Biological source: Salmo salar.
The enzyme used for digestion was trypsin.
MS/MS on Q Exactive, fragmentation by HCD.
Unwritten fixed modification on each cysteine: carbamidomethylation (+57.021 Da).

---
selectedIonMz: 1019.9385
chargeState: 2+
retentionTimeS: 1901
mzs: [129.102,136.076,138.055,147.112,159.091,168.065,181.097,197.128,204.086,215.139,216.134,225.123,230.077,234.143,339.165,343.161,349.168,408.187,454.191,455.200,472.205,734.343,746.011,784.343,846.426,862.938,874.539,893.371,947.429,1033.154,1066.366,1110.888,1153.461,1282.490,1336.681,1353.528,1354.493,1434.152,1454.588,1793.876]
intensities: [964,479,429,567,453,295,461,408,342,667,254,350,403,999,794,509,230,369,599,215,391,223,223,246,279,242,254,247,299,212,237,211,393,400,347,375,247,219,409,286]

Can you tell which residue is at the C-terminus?
Lysine, i.e. K.

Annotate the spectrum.
- y1 +K, 147.112
- y2 +S, 234.143
- y3 +D, 349.168
- y8, 893.371
- y10 +ME, 1153.461
- y11 +E, 1282.490
- y12 +A, 1353.528
- y13 +T, 1454.588
- y14^2+ +L, 784.343
- b4, 472.205
- y1-H2O, 129.102
- y2-H2O, 216.134
- b2-H2O, 225.123
- b3-H2O, 339.165
- b4-H2O, 454.191
- a2, 215.139
- ND internal, 230.077
- LND internal, 343.161

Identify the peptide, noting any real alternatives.
ELNDLTAEMEDKADDDSK
Conf.: 0.99
Also possible: n/a

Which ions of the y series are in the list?
y1, y2, y3, y8, y10, y11, y12, y13 and y14.

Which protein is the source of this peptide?
Leucine-rich repeat-containing protein DDB_G0290503 isoform X1 (LOC106569441, A0ABM3CUI0), residues 576 to 593.

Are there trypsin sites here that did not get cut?
1 left uncut: after K12.

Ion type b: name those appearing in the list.
b4.